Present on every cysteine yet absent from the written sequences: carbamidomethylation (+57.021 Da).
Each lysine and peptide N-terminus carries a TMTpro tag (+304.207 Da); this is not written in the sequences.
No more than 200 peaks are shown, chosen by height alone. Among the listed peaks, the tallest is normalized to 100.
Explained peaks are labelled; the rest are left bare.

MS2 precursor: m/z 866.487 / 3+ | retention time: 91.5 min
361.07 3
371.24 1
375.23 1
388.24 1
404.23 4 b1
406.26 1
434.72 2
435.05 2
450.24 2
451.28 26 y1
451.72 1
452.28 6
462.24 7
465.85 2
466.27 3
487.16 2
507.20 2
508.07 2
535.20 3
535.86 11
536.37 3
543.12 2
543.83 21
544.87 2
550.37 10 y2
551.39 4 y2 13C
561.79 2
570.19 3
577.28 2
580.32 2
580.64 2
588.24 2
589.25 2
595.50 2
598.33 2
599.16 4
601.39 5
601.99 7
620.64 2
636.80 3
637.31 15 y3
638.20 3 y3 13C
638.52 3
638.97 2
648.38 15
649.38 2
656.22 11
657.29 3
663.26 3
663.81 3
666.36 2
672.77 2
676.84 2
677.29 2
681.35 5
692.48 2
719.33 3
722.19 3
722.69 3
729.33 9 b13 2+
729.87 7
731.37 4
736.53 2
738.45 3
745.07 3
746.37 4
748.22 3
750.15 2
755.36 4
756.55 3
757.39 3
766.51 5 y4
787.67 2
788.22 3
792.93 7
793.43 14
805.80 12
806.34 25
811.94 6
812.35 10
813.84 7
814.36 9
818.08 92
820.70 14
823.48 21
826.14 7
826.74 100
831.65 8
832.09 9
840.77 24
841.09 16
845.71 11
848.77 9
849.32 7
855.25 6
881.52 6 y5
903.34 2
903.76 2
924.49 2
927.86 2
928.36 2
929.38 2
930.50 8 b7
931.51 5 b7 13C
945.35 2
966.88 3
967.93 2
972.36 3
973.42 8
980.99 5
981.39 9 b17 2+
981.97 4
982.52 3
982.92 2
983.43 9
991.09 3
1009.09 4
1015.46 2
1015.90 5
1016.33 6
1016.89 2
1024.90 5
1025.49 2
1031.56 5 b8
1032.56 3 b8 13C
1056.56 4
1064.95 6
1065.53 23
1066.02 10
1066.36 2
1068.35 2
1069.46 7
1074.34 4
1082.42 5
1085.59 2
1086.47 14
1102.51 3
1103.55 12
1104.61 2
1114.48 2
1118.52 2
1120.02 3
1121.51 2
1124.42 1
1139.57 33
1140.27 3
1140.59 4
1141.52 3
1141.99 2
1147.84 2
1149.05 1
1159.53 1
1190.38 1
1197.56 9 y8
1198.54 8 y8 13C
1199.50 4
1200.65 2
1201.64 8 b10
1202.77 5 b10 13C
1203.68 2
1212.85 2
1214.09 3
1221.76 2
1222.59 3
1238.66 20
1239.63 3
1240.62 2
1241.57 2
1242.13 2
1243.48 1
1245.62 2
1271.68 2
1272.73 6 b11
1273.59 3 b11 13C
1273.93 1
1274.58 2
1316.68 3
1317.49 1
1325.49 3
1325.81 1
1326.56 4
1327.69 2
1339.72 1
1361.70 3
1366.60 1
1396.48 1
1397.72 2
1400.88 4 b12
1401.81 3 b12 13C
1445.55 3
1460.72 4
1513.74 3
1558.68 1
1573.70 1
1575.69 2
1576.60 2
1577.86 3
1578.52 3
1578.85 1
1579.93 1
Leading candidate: VAISALATGLAQGCVDESVK
How sure: fairly confident
PTMs: only the fixed ones
Elemental formula: C100[13C]14H195N25[15N]4O36S
Calculated mass: 2596.4391 Da
Explained intensity: 14%
Source protein: Isovaleryl-CoA dehydrogenase (KY5_2919, A0A291Q8X0)
Position in protein: 247-266
Species: Streptomyces formicae
Stretches of unproven order: A2-A7, G9-L10, C14-V15

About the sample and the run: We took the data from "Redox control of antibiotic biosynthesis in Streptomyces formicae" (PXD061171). Species of origin: Streptomyces formicae. Experimental condition: material: whole-cell biomass; medium: SFM agar; time: 5 days growth. Proteins were proteolysed with trypsin. Spectra were recorded on Orbitrap Eclipse using CID fragmentation. Fragment tolerance: 0.5 m/z.